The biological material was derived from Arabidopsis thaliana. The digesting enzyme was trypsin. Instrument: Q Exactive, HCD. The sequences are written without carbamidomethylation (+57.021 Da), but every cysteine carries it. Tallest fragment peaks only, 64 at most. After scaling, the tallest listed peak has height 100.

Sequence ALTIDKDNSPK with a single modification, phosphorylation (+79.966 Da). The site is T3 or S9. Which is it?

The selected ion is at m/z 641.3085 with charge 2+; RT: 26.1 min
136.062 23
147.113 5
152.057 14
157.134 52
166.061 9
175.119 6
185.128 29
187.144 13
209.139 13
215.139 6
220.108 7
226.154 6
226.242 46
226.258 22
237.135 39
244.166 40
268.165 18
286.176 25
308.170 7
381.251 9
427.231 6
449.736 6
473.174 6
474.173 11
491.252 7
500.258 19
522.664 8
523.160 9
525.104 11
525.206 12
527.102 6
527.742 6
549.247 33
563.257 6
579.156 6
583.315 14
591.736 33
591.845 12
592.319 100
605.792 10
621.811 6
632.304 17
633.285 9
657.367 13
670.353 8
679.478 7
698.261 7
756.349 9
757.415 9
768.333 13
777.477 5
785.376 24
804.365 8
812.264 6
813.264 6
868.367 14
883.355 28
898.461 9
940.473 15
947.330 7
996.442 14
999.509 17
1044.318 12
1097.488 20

ALTIDKDNS[+79.9663]PK, with S9 as the site. For b3 at 286.176, y7 at 883.355 and y8 at 996.442, S9 gives a match and placement on T3 gives none.

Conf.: 0.99
Ion assignments:
| m/z | ion |
|---|---|
| 147.113 | y1 |
| 244.166 | y2 |
| 525.206 | y4 |
| 768.333 | y6 |
| 883.355 | y7 |
| 996.442 | y8 |
| 1097.488 | y9 |
| 549.247 | y9++ |
| 605.792 | y10++ |
| 185.128 | b2 |
| 286.176 | b3 |
| 757.415 | b7 |
| 226.154 | y2-H2O |
| 427.231 | y4-H3PO4 |
| 670.353 | y6-H3PO4 |
| 785.376 | y7-H3PO4 |
| 898.461 | y8-H3PO4 |
| 449.736 | y8-H3PO4++ |
| 999.509 | y9-H3PO4 |
| 500.258 | y9-H3PO4++ |
| 268.165 | b3-H2O |
| 381.251 | b4-H2O |
| 940.473 | b9-H3PO4 |
| 157.134 | a2 |
| 592.319 | precursor-H3PO4++ |
| 632.304 | precursor-H2O++ |
| 187.144 | LT-CO internal |
| 215.139 | LT internal |